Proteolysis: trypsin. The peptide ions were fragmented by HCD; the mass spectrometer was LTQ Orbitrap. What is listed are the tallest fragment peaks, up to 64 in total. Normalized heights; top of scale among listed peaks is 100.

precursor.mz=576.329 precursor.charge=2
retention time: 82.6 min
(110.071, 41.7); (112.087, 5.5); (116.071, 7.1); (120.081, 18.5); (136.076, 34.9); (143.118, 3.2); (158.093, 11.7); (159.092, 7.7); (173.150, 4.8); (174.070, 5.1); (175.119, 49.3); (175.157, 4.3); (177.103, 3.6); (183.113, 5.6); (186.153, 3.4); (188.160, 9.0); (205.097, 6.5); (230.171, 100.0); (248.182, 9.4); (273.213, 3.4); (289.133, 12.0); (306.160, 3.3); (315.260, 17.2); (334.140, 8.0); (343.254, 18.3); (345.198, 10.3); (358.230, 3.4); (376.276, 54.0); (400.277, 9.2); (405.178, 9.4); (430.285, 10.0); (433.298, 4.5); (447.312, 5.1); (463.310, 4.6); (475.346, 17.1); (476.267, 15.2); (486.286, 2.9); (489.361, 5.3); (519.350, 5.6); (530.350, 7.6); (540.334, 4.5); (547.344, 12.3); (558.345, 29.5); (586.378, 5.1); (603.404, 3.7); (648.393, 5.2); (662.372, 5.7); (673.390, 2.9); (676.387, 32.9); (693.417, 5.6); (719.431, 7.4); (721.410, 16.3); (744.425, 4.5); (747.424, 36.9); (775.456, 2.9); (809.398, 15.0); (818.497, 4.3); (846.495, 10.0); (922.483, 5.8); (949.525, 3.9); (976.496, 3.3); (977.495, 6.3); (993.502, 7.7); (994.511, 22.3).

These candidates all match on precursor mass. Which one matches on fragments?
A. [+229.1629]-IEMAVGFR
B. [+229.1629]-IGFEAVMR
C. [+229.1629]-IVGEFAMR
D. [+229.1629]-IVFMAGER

B. b and y ions matched in the spectrum: 3 for A, 10 for B, 6 for C and 3 for D.

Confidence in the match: confident
Peak identities:
m/z 230.171: intact tag
m/z 175.119: y1+
m/z 747.424: b5+
m/z 676.387: b4+
m/z 120.081: F immonium
m/z 343.254: b1+
m/z 315.260: a1+
m/z 476.267: y4+
m/z 809.398: y7+
m/z 547.344: b3+
m/z 289.133: y2-NH3+
m/z 158.093: y1-NH3+
m/z 846.495: b6+
m/z 405.178: GFEA internal
m/z 400.277: b2+
m/z 334.140: GFE internal
m/z 719.431: a5+
m/z 519.350: a3+
m/z 112.087: R-NH3 immonium
m/z 648.393: a4+
m/z 818.497: a6+
m/z 306.160: y2+